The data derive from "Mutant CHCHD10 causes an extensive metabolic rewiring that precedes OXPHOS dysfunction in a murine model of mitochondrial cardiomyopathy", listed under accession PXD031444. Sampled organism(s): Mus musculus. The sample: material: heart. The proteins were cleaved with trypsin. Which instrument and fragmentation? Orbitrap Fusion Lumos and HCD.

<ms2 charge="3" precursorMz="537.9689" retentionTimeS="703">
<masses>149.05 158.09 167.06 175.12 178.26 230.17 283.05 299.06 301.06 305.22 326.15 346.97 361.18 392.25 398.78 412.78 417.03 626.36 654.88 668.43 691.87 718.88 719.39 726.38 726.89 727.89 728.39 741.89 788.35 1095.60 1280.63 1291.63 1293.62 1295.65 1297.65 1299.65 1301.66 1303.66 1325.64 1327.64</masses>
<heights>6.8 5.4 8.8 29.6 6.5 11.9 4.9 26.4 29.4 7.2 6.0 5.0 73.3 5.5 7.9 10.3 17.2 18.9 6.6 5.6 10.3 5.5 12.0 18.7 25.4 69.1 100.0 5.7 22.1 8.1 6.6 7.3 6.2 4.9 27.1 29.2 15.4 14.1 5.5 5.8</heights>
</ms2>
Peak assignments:
ion	m/z
y1	175.12
y3	361.18
y8	788.35
b1	392.25
b2^2	412.78
b7^2	626.36
b8^2	654.88
y1-NH3	158.09
whole tag	305.22
Rank 1: [+304.2071]-SK[+304.2071]PAGSDGER - confident
Monoisotopic mass: 1610.8873 Da; Precursor error: -1.5 ppm; Matched intensity: 26%; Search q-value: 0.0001; Species: Mus musculus; Measured neutral mass: 1610.885 Da; Order taken from the database: P3-D7